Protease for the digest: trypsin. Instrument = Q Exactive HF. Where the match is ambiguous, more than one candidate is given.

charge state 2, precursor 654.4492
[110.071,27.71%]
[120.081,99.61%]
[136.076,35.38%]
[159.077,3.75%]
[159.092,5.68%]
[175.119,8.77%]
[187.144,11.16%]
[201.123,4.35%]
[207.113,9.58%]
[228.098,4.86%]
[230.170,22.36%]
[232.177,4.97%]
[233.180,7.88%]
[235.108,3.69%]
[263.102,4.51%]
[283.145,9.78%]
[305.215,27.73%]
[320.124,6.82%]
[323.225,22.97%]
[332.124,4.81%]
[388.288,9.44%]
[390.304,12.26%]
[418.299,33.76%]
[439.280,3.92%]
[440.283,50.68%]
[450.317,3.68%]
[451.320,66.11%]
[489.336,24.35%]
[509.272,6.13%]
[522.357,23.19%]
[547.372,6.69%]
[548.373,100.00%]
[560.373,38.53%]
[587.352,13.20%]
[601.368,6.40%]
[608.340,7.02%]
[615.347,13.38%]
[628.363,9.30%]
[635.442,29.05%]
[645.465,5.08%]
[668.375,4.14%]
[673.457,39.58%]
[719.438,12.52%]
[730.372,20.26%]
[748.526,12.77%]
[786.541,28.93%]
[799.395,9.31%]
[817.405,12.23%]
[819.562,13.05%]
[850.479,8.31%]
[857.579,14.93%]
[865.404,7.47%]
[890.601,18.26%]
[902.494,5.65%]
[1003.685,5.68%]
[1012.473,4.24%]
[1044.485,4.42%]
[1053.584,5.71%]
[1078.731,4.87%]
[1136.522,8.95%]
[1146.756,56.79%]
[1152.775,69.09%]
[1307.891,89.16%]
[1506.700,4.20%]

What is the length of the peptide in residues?
Residues: 7.

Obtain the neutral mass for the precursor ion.
Result 1306.884 Da; calc: (m/z − 1.00728) × 2.

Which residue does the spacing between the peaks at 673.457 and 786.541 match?
Measured gap 113.084 versus residue mass 113.084: a match to leucine or isoleucine (L/I).

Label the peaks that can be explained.
451.320 is y1 | 522.357 is y2 | 635.442 is y3 | 748.526 is y4 | 819.562 is y5 | 890.601 is y6 | 418.299 is b1 | 489.336 is b2 | 560.373 is b3 | 673.457 is b4 | 786.541 is b5 | 857.579 is b6 | 390.304 is a1 | 645.465 is a4 | 1307.891 is parent | 305.215 is cleaved tag

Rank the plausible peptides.
(tmtpro)-LAAILAK(tmtpro) (99%)

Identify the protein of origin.
E3 ubiquitin-protein ligase RNF123 (Rnf123, D3ZXK7), residues 904 to 910.

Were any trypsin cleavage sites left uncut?
No missed sites.